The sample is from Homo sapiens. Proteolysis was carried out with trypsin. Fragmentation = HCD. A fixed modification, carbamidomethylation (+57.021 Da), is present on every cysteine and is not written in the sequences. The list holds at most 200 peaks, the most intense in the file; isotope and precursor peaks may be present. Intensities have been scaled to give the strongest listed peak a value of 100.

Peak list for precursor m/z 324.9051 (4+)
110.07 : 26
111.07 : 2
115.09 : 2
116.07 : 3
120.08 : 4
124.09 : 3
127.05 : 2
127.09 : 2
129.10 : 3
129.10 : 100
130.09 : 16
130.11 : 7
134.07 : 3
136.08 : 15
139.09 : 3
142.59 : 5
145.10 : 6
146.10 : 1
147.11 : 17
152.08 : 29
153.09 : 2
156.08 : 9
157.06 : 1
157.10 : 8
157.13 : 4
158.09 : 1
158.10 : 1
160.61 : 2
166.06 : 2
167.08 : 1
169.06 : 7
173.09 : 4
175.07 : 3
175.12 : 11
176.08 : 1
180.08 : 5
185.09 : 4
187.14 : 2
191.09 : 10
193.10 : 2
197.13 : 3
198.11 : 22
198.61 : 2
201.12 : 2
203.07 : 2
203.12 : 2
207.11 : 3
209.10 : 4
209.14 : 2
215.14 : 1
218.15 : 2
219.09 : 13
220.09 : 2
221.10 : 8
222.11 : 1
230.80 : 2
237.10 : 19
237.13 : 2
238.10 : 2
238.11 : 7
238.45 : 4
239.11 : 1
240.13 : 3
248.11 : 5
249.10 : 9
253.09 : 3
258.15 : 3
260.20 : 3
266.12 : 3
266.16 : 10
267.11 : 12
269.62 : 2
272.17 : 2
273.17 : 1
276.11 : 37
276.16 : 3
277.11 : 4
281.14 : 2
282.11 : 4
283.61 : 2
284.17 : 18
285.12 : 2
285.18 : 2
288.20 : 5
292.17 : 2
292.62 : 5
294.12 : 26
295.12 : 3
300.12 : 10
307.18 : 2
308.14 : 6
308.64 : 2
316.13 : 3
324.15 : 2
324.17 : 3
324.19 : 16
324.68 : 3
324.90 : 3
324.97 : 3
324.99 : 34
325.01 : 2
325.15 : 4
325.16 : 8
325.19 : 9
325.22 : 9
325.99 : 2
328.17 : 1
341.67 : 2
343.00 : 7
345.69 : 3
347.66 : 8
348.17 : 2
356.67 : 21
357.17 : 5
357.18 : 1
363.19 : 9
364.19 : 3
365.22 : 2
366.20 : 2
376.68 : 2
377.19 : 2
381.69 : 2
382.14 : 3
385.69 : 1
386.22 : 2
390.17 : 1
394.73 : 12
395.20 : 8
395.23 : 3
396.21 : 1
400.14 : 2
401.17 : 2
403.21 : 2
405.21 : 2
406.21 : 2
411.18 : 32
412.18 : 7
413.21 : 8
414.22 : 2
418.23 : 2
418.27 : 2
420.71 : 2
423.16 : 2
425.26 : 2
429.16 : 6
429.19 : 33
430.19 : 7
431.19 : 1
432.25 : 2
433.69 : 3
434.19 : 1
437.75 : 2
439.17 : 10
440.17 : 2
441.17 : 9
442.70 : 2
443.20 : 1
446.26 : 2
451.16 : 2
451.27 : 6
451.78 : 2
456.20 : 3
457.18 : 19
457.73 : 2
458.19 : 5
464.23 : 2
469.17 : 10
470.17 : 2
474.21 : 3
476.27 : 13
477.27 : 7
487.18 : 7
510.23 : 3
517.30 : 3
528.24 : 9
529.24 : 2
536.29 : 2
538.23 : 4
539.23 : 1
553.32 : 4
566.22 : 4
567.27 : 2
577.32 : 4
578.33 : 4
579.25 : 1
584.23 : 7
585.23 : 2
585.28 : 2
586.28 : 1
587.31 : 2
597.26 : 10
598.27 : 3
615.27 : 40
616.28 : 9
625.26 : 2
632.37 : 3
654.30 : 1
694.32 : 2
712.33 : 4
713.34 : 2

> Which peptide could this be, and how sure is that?
[+42.0106]-HGGYKPSDEHK
Estimated confidence: 0.99
Next best: none

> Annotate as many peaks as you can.
110.07: Imm-H
111.07: Imm-H 13C
129.10: y_1-18
130.09: y_1-17
130.11: y_1-18 13C
136.08: Imm-Y
142.59: y_2^2+
147.11: y_1
152.08: a_1
153.09: a_1 13C
157.10: internal PS-28
158.10: internal PS-28 13C
167.08: internal PS-18
175.07: internal SD-28
180.08: b_1
185.09: internal PS
198.11: y_3-18^2+
198.61: y_3-18^2+ 13C
203.07: internal SD
207.11: y_3^2+
209.10: a_2
219.09: b_2-18
220.09: b_2-18 13C
237.10: b_2
238.10: b_2 13C
238.11: y_6^3+
238.45: y_6^3+ 13C
239.11: internal EH-28
249.10: internal EH-18
266.12: a_3
266.16: y_2-18
267.11: internal EH
276.11: b_3-18
277.11: b_3-18 13C
282.11: internal PSD-18
284.17: y_2
285.18: y_2 13C
292.17: internal YK
294.12: b_3
295.12: b_3 13C
300.12: internal PSD
308.14: y_5^2+
308.64: y_5^2+ 13C
324.90: precursor^4+
341.67: b_6^2+
347.66: y_6-18^2+
348.17: y_6-18^2+ 13C
356.67: y_6^2+
357.17: y_6^2+ 13C
382.14: internal DEH
395.20: y_3-18
396.21: y_3-18 13C
406.21: internal GGYK
413.21: y_3
414.22: y_3 13C
420.71: y_7^2+
429.16: internal PSDE
429.19: a_4
430.19: a_4 13C
431.19: a_4 13C2
433.69: b_8-18^2+
434.19: b_8-18^2+ 13C
439.17: b_4-18
440.17: b_4-18 13C
442.70: b_8^2+
443.20: b_8^2+ 13C
457.18: b_4
458.19: b_4 13C
469.17: internal SDEH
470.17: internal SDEH 13C
510.23: y_4-18
528.24: y_4
529.24: y_4 13C
566.22: internal PSDEH
567.27: b_5-18
585.28: b_5
586.28: b_5 13C
597.26: y_5-18
598.27: y_5-18 13C
615.27: y_5
616.28: y_5 13C
694.32: y_6-18
712.33: y_6
713.34: y_6 13C

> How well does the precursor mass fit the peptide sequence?
That is an error of +1.4 ppm, since the calculated m/z is 324.9046.

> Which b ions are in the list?
b1, b2, b3, b4, b5, b6 and b8.